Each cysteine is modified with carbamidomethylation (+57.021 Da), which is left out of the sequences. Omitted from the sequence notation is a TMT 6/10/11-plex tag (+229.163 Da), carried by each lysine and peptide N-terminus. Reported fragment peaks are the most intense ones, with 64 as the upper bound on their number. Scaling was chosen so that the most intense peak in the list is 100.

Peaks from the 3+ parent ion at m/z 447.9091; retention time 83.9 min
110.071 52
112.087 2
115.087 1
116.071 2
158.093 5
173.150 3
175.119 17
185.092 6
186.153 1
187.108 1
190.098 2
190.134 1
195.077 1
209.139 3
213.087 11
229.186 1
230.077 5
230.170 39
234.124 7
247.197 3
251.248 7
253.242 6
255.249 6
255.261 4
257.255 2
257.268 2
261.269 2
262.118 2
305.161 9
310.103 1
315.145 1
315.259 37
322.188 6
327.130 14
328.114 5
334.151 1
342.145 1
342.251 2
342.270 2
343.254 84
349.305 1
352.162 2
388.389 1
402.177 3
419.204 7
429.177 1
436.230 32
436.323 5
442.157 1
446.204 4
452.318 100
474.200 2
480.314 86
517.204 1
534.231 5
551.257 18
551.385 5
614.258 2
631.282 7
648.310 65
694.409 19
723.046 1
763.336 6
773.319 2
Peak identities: 175.12 (y1), 322.19 (y2), 436.23 (y3), 551.26 (y4), 648.31 (y5), 763.34 (y6), 343.25 (b1), 480.31 (b2), 694.41 (b4), 158.09 (y1-NH3), 305.16 (y2-NH3), 419.20 (y3-NH3), 534.23 (y4-NH3), 631.28 (y5-NH3), 315.26 (a1), 452.32 (a2), 551.39 (a3), 185.09 (DP-CO internal), 213.09 (DP internal), 230.08 (DN internal), 234.12 (NF-CO internal), 262.12 (NF internal), 327.13 (PDN internal), 328.11 (DPD internal), 352.16 (HVD internal), 442.16 (DPDN internal), 474.20 (PDNF internal), 110.07 (H immonium), 112.09 (R-NH3 immonium), 230.17 (whole tag)
Match: LHVDPDNFR
Match confidence: confident, 99%
Could also be: none found
Modified residues: only the fixed ones
Elemental formula: C57[13C]4H93N16[15N]O17
Monoisotopic mass: 1340.7040 Da
Intensity explained: 89%
Backbone bonds with an ion: 8 of 8
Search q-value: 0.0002
Precursor neutral mass: 1340.705 Da
Residues whose order the peaks leave open: none

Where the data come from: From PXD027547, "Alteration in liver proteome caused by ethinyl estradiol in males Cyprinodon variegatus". The sample analysed here came from Cyprinodon variegatus. Recorded for this sample: run type: fraction series; material: liver; sex: male; TMT mix: 5 ethinyl estradiol 100 ng/L pools and 5 solvent control (DMSO) pools; time: 7 days exposure. Proteins were digested with trypsin. These spectra were measured on LTQ Orbitrap Elite.